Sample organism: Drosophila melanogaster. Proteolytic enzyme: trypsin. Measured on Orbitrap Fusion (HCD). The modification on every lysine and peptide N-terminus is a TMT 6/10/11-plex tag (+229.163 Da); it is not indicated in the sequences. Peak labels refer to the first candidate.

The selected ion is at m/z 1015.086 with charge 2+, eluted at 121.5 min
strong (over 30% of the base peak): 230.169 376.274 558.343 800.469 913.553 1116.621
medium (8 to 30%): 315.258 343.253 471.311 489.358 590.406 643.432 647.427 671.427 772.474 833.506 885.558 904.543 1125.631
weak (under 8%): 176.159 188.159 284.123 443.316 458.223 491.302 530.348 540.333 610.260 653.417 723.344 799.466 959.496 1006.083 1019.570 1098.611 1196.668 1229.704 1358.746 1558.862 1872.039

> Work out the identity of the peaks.
230.17: intact tag; 284.12: internal PDA; 315.26: a1; 343.25: b1; 376.27: y1; 443.32: a2; 458.22: internal QSIE; 471.31: b2; 489.36: y2; 530.35: a3; 540.33: b3-H2O; 558.34: b3; 590.41: y3; 643.43: a4; 647.43: y4; 653.42: b4-H2O; 671.43: b4; 772.47: a5; 800.47: b5; 833.51: y5; 885.56: a6; 904.54: y6; 913.55: b6; 1006.08: p-H2O++; 1019.57: y7; 1098.61: y8-H2O; 1116.62: y8; 1125.63: b8; 1196.67: b9; 1229.70: y9; 1358.75: y10; 1558.86: y12

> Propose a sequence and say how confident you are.
LQSIEIPDAWGTIK (confidence 99%)

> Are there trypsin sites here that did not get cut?
None.

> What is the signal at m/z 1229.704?
For m/z 1229.704, the assignment is y9: the last 9 residues (IPDAWGTIK), charge 1+.

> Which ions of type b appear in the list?
b1, b2, b3, b4, b5, b6, b8 and b9.

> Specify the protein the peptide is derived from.
LD23292p (Mcr, Q9VLT3), residues 1528 to 1541.